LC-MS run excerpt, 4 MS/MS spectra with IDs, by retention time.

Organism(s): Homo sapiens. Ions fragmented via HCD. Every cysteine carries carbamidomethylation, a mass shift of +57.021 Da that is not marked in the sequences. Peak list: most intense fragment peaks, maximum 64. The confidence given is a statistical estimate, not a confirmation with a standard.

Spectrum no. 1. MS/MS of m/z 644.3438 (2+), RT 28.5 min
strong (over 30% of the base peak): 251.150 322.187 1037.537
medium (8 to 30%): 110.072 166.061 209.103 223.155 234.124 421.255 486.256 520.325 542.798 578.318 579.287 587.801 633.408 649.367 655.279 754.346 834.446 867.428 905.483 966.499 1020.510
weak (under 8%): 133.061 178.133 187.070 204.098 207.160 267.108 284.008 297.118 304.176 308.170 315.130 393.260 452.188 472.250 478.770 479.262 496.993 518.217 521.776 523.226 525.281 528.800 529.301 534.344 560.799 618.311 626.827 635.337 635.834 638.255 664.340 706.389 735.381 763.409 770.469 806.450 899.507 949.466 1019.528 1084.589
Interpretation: LHAVLVHEGQAN - 0.99
PTMs: none | Elemental formula: C56H90N18O17
Peak assignments: 110.072 immonium H, 133.061 y1, 187.070 y2-NH3, 204.098 y2, 209.103 int HA, 223.155 a2, 251.150 b2, 267.108 int HE, 304.176 b3-H2O, 308.170 int HAV, 315.130 y3-NH3, 322.187 b3, 393.260 a4, 421.255 b4, 452.188 int HEGQ, 478.770 b9^2, 479.262 int LVHE, 518.217 y5, 534.344 b5, 542.798 b10^2, 578.318 b11^2, 579.287 y11-NH3^2, 587.801 y11^2, 633.408 b6, 635.337 parent-H2O^2, 635.834 parent-NH3^2, 638.255 y6-NH3, 655.279 y6, 754.346 y7, 770.469 b7, 867.428 y8, 899.507 b8, 949.466 y9-NH3, 966.499 y9, 1019.528 y10-H2O, 1020.510 y10-NH3, 1037.537 y10, 1084.589 b10

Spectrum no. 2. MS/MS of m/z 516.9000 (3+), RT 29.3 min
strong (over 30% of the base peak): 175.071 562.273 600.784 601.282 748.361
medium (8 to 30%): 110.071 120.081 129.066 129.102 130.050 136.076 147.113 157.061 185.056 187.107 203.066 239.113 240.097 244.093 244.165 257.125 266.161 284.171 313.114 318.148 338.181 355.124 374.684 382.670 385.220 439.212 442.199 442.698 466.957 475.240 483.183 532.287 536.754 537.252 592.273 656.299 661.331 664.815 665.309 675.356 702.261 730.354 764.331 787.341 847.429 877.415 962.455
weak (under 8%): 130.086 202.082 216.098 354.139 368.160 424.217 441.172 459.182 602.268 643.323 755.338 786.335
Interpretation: DSQQQDVSEFTHK - 0.99
PTMs: none | Elemental formula: C64H97N19O26 | Protein match: Ubiquitin carboxyl-terminal hydrolase 25 (USP25, Q9UHP3) | Organism: Homo sapiens
Peak assignments: 110.071 immonium H, 120.081 immonium F, 129.102 y1-H2O, 130.086 y1-NH3, 147.113 y1, 175.071 a2, 185.056 b2-H2O, 187.107 int VS, 203.066 b2, 216.098 int SQ, 239.113 int TH, 244.093 int QD, 257.125 int QQ, 266.161 y2-H2O, 284.171 y2, 313.114 b3-H2O, 374.684 y6^2, 385.220 y3, 424.217 y7^2, 441.172 b4-H2O, 459.182 b4, 532.287 y4, 536.754 y9-H2O^2, 537.252 y9-NH3^2, 600.784 y10-H2O^2, 601.282 y10-NH3^2, 643.323 y5-H2O, 661.331 y5, 664.815 y11-H2O^2, 665.309 y11-NH3^2, 702.261 b6, 730.354 y6-H2O, 748.361 y6, 847.429 y7, 962.455 y8

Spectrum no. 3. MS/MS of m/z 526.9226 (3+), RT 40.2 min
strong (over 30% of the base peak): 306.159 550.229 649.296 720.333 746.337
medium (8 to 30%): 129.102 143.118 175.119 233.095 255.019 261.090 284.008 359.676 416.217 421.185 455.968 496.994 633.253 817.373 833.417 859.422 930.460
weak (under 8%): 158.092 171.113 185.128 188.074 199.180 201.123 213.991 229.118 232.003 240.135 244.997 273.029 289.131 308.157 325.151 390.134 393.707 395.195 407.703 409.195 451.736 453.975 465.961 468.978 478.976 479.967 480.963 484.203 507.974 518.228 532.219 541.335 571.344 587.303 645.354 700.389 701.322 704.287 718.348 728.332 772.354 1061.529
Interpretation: MEEKDILAVEDMR - 0.99
PTMs: none | Elemental formula: C65H111N17O24S2 | Protein match: Ubiquitin carboxyl-terminal hydrolase 25 (USP25, Q9UHP3) | Organism: Homo sapiens
Peak assignments: 143.118 int AV-CO, 158.092 y1-NH3, 171.113 int AV, 175.119 y1, 185.128 int LA, 201.123 int DI-CO, 229.118 int DI, 233.095 a2, 261.090 b2, 289.131 y2-NH3, 306.159 y2, 325.151 y5^2, 390.134 b3, 421.185 y3, 518.228 b4, 532.219 y4-H2O, 550.229 y4, 633.253 b5, 649.296 y5, 718.348 a6, 720.333 y6, 728.332 b6-H2O, 746.337 b6, 833.417 y7, 859.422 b7, 930.460 b8, 1061.529 y9

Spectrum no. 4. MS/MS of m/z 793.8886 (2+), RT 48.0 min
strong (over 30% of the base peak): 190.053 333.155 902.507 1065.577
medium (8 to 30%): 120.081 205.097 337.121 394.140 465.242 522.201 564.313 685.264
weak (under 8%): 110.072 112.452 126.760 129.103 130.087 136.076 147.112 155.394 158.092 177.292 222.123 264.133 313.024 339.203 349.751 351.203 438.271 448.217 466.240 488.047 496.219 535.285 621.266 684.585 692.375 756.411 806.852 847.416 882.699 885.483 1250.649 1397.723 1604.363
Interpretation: [Acetyl]-M[Oxidation]FGQYPLQVNGFK - 0.99
PTMs: acetylation on the N-terminus and oxidation on M1 | Elemental formula: C74H107N17O20S | Protein match: Ubiquitin carboxyl-terminal hydrolase 25 (USP25, Q9UHP3) | Organism: Homo sapiens
Peak assignments: 120.081 immonium F, 129.103 y1-H2O, 130.087 y1-NH3, 136.076 immonium Y, 147.112 y1, 190.053 b1, 205.097 int FG, 333.155 int FGQ, 337.121 b2, 339.203 int PLQ, 351.203 y3, 394.140 b3, 438.271 int PLQV, 448.217 y4-NH3, 465.242 y4, 496.219 int FGQY, 522.201 b4, 564.313 y5, 621.266 b5-CH4SO, 685.264 b5, 692.375 y6, 885.483 y8-NH3, 902.507 y8, 1065.577 y9, 1250.649 y11, 1397.723 y12